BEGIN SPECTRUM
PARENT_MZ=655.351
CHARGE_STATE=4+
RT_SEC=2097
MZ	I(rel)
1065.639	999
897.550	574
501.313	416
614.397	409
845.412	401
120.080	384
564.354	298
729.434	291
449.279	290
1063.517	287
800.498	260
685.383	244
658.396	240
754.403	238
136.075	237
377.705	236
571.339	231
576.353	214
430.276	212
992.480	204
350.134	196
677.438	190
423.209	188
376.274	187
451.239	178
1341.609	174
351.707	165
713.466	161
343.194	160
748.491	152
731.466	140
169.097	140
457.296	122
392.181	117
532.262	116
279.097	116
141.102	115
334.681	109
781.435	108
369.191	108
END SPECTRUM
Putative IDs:
  (tmt)-NLNNC(cam)FAYDLVPAPSVLAAALR 99%
Mods: a TMT 6/10/11-plex tag on the N-terminus and carbamidomethylation on C5
Formula: C115[13C]4H189N30[15N]O33S
Monoisotopic mass: 2617.3889 Da
Intensity explained: 65%
Bonds covered: 14 of 21
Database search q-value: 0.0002
Protein: Cytochrome c oxidase subunit 6, mitochondrial (CTHT_0028390, G0S7J7)
Location: 77-98
Organism: Chaetomium thermophilum
Residues the ladder does not order: N1-L2, Y8-D9, L10-V11, P12-A13, A19-R22
Assignments:
F immonium	120.080
Y immonium	136.075
int PA-CO	141.102
int PA	169.097
int YD	279.097
int AYD	350.134
int YDL	392.181
y4	430.276
y9^2	449.279
b2	457.296
y5	501.313
b3	571.339
y6	614.397
b4	685.383
y7	713.466
y8	800.498
b5	845.412
y9	897.550
b6	992.480
b7	1063.517
y11	1065.639
b9	1341.609

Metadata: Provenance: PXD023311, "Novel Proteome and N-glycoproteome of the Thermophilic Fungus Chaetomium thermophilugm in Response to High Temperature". The sample is from Thermochaetoides thermophila. Sample conditions: strain: CGMCC 3.17990; material: mycelium; medium: CCM medium; time: 3 days growth; temperature: 30, 50 and 55 °C mixed in one TMT set; fraction: 9. The enzyme used for digestion was trypsin. How were the spectra acquired? On Q Exactive Plus, using HCD.